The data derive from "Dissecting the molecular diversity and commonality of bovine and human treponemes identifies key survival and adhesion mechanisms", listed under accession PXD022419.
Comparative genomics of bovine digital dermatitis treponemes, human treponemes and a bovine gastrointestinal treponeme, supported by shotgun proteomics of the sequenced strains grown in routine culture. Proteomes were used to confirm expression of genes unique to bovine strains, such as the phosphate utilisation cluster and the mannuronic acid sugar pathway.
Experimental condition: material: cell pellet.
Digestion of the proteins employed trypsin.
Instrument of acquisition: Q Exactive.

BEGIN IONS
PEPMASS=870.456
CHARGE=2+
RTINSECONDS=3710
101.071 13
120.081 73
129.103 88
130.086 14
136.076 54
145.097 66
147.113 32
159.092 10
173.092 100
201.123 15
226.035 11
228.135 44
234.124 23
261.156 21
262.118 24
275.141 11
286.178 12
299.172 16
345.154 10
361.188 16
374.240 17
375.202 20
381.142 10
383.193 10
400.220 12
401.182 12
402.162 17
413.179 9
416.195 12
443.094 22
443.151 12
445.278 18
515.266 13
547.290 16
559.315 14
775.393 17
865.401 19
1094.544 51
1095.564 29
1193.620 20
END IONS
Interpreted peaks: 147.113 y1 | 261.156 y2 | 374.240 y3 | 445.278 y4 | 559.315 y5 | 775.393 y7 | 1094.544 y10 | 1193.620 y11 | 173.092 b2 | 286.178 b3 | 400.220 b4 | 547.290 b5 | 129.103 y1-H2O | 130.086 y1-NH3 | 383.193 b4-NH3 | 145.097 a2 | 228.135 internal-IN | 234.124 internal-NF-CO | 262.118 internal-NF | 299.172 internal-AIN | 361.188 internal-NFV | 375.202 internal-INF | 402.162 internal-SENA | 120.081 imm F | 136.076 imm Y
Proposed sequence: TAINFVGYVSENALNK [0.99]
Elemental formula: C78H122N20O25
Intensity explained: 79%
Cleavages seen: 11 of 15
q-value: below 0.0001
Protein match: Pyridine nucleotide-disulfide oxidoreductase (FUT82_17000, A0A0B7GSM5)
Position in protein: 429-444
Neutral mass: 1738.897 Da
Residues the ladder does not order: T1-A2, G7-V9, S10-E11